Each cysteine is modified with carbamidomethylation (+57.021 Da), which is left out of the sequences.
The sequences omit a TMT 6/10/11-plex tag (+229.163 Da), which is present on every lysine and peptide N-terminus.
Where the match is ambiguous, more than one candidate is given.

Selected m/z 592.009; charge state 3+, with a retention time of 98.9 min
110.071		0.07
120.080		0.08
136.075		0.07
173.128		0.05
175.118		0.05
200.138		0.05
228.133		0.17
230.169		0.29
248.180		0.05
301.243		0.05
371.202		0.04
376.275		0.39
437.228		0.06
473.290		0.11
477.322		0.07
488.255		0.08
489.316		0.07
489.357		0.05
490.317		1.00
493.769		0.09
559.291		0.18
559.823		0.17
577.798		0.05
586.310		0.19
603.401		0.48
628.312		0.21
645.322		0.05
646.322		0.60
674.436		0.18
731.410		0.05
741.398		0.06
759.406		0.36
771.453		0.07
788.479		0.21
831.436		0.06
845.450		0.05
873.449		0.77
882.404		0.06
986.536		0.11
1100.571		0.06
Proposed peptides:
1. EEASINLNAINK | 0.99
Mods: only the fixed ones
Share of listed intensity explained: 80%
Bond coverage: 10 of 11
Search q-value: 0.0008
Organism: Felis catus
Peptide ends: one end was not made by the enzyme
Order taken from the database: E1-E2
Peak labels:
  200.138 int. IN-CO
  228.133 int. IN
  230.169 intact tag
  376.275 y1
  473.290 y2-NH3
  488.255 b2
  490.317 y2
  559.291 b3
  603.401 y3
  628.312 b4-H2O
  646.322 b4
  674.436 y4
  731.410 a5
  741.398 b5-H2O
  759.406 b5
  771.453 y5-NH3
  788.479 y5
  845.450 a6
  873.449 b6
  986.536 b7
  1100.571 b8

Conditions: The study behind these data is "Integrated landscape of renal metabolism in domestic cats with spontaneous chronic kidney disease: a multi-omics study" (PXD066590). Sample source (organism): Felis catus. Recorded for this sample: material: kidney cortex. Digestion protease: trypsin. The data come from Orbitrap Fusion Lumos.